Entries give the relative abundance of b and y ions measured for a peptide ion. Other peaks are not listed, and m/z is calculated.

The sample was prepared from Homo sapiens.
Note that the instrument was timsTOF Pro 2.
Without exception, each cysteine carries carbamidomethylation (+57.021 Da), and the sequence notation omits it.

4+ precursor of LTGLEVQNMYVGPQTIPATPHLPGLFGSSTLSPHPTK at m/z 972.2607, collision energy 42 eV
(345.213,39.40) "y(3)+"; (385.245,40.41) "b(4)+"; (514.287,70.70) "b(5)+"; (579.325,26.27) "y(5)+";
(613.356,37.38) "b(6)+"; (741.414,37.38) "b(7)+"; (779.441,25.24) "y(7)+"; (855.457,54.54) "b(8)+";
(880.489,50.49) "y(8)+"; (937.002,29.30) "y(18)++"; (967.521,45.46) "y(9)+"; (986.498,21.22) "b(9)+";
(1071.571,100.00) "y(21)++"; (1242.666,20.20) "y(24)++"; (1305.651,23.23) "b(12)+"

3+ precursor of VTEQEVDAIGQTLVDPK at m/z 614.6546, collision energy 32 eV
(201.123,100.00) "b(2)+"; (244.166,79.59) "y(2)+"; (330.166,93.90) "b(3)+"; (359.193,83.69) "y(3)+";
(458.225,59.18) "b(4)+"; (458.261,20.41) "y(4)+"; (571.345,40.82) "y(5)+"; (587.267,44.90) "b(5)+";
(672.393,46.95) "y(6)+"; (801.362,61.23) "b(7)+"; (857.473,95.90) "y(8)+"; (872.400,22.45) "b(8)+";
(970.557,69.38) "y(9)+"; (1156.621,24.49) "y(11)+"

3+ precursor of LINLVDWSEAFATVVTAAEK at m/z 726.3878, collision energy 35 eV
(227.175,61.33) "b(2)+"; (276.155,82.67) "y(2)+"; (341.218,66.65) "b(3)+"; (347.193,75.98) "y(3)+";
(418.230,70.65) "y(4)+"; (445.253,16.00) "y(9)++"; (454.302,29.32) "b(4)+"; (518.787,45.34) "y(10)++";
(519.277,100.00) "y(5)+"; (553.371,34.67) "b(5)+"; (618.346,73.34) "y(6)+"; (668.398,33.33) "b(6)+";
(717.414,32.01) "y(7)+"; (755.383,62.65) "y(14)++"; (818.462,91.99) "y(8)+"; (854.477,34.67) "b(7)+";
(889.499,90.67) "y(9)+"; (941.509,28.00) "b(8)+"

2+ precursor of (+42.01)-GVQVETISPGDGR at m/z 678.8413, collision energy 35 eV
(232.140,20.74) "y(2)+"; (327.166,64.99) "b(3)+"; (347.167,11.98) "y(3)+"; (404.189,21.66) "y(4)+";
(426.235,71.44) "b(4)+"; (501.242,100.00) "y(5)+"; (555.277,25.81) "b(5)+"; (588.274,99.56) "y(6)+";
(656.325,21.66) "b(6)+"; (701.358,25.34) "y(7)+"; (769.409,15.67) "b(7)+"; (802.405,43.77) "y(8)+";
(856.441,20.28) "b(8)+"; (931.448,32.71) "y(9)+"; (1030.516,19.81) "y(10)+"

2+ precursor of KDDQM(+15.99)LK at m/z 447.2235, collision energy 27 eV
(244.129,100.00) "b(2)+"; (359.156,63.09) "b(3)+"; (487.215,43.07) "b(4)+"; (535.291,78.47) "y(4)+";
(650.318,30.76) "y(5)+"; (747.334,23.07) "b(6)+"; (765.345,41.53) "y(6)+"